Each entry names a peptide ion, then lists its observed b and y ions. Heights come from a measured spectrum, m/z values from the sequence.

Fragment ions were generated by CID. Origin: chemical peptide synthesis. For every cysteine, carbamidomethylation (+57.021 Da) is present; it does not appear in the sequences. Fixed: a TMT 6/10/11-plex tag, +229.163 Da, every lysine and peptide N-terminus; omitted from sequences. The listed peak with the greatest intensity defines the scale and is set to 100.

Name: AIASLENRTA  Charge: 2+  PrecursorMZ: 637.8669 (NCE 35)
191.103	1	y2
301.207	40	b1
347.204	4	y3
414.291	35	b2
461.247	84	y4
485.328	27	b3
487.767	4	y9^2+
542.819	86	b8^2+
572.361	31	b4
590.289	10	y5
593.343	39	b9^2+
685.445	30	b5
703.373	8	y6
790.405	25	y7
814.487	100	b6
861.442	52	y8
928.530	13	b7
974.527	44	y9

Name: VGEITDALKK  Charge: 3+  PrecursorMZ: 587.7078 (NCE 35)
329.239	5	b1
367.270	5	y2^2+
376.276	11	y1
386.260	2	b2
423.812	4	y3^2+
459.331	100	y4^2+
515.303	7	b3
516.845	3	y5^2+
567.368	5	y6^2+
623.910	10	y7^2+
628.387	3	b4
688.432	2	y8^2+
693.424	7	b9^2+
716.942	22	y9^2+
733.534	4	y2
844.461	31	b6
846.618	6	y3
917.655	2	y4
1028.583	1	b8

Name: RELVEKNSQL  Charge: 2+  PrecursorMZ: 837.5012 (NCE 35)
386.271	7	b1
515.314	5	b2
607.387	12	b6^2+
628.398	4	b3
664.409	23	b7^2+
707.925	16	b8^2+
727.466	9	b4
771.954	100	b9^2+
818.493	31	y5
856.509	26	b5
947.536	10	y6
1046.604	5	y7
1159.688	11	y8
1213.767	1	b6
1288.731	10	y9

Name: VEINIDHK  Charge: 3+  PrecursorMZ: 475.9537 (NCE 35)
257.171	100	y2^2+
314.684	31	y3^2+
329.239	5	b1
371.226	16	y4^2+
376.276	91	y1
428.248	10	y5^2+
458.281	57	b2
484.790	11	y6^2+
513.335	83	y2
525.793	42	b7^2+
549.311	8	y7^2+
571.365	33	b3
628.362	44	y3
685.408	83	b4
741.446	3	y4
798.492	16	b5
913.519	51	b6

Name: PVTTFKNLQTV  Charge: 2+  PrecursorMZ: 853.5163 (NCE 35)
426.291	8	b2
527.339	5	b3
566.860	9	b6^2+
623.882	30	b7^2+
628.387	5	b4
680.424	32	b8^2+
690.408	2	y10^2+
744.453	100	b9^2+
775.455	7	b5
794.977	35	b10^2+
931.577	8	y6
1078.646	8	y7
1132.713	3	b6
1179.693	8	y8
1246.756	3	b7
1280.741	10	y9
1359.840	3	b8
1379.810	2	y10